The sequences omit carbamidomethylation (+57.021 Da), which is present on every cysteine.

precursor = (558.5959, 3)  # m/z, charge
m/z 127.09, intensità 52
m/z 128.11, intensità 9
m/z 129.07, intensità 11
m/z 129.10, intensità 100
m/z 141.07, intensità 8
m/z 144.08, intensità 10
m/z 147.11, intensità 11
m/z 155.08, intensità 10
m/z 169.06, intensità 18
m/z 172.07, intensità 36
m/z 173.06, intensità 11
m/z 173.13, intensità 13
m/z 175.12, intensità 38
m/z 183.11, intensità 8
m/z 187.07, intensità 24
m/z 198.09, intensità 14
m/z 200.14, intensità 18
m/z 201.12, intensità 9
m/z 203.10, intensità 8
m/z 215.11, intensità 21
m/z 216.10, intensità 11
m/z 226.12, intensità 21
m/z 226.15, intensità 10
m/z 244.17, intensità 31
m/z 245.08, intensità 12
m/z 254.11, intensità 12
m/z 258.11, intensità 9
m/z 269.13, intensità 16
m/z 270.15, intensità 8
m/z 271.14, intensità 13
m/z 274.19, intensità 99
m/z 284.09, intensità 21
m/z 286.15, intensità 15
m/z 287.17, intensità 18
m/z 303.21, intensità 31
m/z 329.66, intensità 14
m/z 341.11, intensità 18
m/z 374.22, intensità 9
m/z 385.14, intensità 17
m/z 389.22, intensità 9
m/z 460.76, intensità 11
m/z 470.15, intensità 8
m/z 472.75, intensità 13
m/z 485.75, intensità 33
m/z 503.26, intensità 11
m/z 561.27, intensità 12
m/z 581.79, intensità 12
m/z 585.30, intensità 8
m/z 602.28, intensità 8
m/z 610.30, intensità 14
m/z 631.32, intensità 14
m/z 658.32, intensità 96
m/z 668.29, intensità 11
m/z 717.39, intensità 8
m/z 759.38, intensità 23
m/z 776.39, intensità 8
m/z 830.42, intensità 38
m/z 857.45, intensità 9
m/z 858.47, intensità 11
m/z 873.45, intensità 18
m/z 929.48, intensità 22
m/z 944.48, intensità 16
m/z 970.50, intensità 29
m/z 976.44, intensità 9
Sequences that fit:
  (+43.01)-EGDGEAKSAKPGDDVR | 65%
  EGDGEAK(+43.01)SAKPGDDVR | 30%
Too few site-determining ions to place the modification firmly.
Protein match: Succinyl-CoA:3-ketoacid coenzyme A transferase 1, mitochondrial (OXCT1, P55809); Position in protein: 287-302; Organism: Homo sapiens
Fragment matches (best match): 173.06 (b1); 175.12 (y1); 258.11 (int(GEA)); 274.19 (y2); 287.17 (int(AKS)); 329.66 (y6^2+); 385.14 (int(PGDD)); 389.22 (y3); 472.75 (y9^2+); 561.27 (y5); 658.32 (y6); 857.45 (y8); 944.48 (y9)

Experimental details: The sample was obtained from Homo sapiens. The study proposes a Null-Test strategy based on random matching to check whether peptide identification algorithms in shotgun proteomics tend to make mistakes or over-fit, validating target-decoy FDR estimation. A single human shotgun proteomics run is provided as test data. Sample details: method: shotgun proteomics, Q Exactive. Proteins were cut into peptides with trypsin. Fragmented by HCD.